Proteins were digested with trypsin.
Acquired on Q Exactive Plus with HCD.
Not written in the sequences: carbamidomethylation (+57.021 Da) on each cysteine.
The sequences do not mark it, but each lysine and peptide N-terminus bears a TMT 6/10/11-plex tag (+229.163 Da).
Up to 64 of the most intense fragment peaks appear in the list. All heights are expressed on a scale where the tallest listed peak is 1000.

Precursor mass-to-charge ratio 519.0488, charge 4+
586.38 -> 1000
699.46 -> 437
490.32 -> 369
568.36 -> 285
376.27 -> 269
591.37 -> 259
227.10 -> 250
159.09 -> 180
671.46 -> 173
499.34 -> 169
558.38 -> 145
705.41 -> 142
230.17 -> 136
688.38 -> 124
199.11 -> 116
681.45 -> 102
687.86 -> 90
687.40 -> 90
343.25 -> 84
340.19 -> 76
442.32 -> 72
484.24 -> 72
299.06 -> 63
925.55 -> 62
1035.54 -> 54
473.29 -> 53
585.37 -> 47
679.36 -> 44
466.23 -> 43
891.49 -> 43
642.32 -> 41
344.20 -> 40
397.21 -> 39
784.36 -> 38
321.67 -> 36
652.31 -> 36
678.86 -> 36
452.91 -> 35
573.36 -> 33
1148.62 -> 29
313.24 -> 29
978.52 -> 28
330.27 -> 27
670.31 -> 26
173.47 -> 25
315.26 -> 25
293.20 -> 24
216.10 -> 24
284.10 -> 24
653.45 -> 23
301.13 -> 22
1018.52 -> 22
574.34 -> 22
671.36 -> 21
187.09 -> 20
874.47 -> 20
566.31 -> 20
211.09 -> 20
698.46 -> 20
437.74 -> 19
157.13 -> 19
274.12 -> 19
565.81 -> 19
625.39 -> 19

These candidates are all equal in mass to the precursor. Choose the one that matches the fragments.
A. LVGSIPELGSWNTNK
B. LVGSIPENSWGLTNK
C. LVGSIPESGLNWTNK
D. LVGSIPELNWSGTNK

Answer: A
Matches (b and y ions) = 15 for A, 11 for B, 12 for C and 12 for D.

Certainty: confident
Fragment assignments: 159.09 imm. W; 199.11 internal PE-CO; 216.10 internal NT; 227.10 internal PE; 230.17 cleaved tag; 274.12 internal SW; 301.13 internal WN; 315.26 a1; 340.19 internal IPE; 343.25 b1; 344.20 y4-H2O^2; 376.27 y1; 397.21 internal PELG; 437.74 y5-NH3^2; 442.32 b2; 473.29 y2-NH3; 484.24 internal PELGS; 490.32 y2; 499.34 b3; 558.38 a4; 565.81 y8-H2O^2; 566.31 y8-NH3^2; 568.36 b4-H2O; 573.36 y3-H2O; 574.34 y3-NH3; 586.38 b4; 591.37 y3; 671.46 a5; 678.86 y10-H2O^2; 679.36 y10-NH3^2; 681.45 b5-H2O; 687.40 y4-H2O; 687.86 y10^2; 688.38 y4-NH3; 699.46 b5; 705.41 y4; 874.47 y5-NH3; 891.49 y5; 925.55 b7; 978.52 y6; 1018.52 y7-NH3; 1035.54 y7; 1148.62 y8